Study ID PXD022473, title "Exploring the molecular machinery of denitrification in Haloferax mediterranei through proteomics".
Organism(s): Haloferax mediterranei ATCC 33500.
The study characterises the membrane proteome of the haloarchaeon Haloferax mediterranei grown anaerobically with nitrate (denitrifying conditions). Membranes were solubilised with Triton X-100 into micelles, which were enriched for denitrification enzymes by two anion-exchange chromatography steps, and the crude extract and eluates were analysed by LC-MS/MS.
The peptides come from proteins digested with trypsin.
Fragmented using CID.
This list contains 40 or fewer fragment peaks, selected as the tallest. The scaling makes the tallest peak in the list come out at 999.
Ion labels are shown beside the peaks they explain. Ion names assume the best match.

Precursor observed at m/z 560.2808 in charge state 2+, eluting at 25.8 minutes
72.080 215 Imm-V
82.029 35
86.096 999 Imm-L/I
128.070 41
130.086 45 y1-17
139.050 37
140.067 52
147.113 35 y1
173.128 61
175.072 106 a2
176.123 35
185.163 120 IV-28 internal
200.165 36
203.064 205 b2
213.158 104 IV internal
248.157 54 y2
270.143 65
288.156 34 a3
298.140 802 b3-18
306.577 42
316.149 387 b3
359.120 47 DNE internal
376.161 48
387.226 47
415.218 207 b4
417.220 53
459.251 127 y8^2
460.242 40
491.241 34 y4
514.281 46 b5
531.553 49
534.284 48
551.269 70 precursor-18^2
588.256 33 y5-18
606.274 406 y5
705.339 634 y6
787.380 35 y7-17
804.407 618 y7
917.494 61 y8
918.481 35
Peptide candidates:
- DSIVVDNETK (99%)
Mods: none | Chemical formula: C46H78N12O20 | Calculated monoisotopic mass: 1118.5455 Da | Precursor error: +1.4 ppm | Bonds covered: 7 of 9 | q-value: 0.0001 | From protein: Small ribosomal subunit protein eS4 (rps4E, I3R7P7) | Protein's organism: Haloferax mediterranei | Measured neutral mass: 1118.547 Da | Order not fixed by the main ion series: D1-S2, N7-E8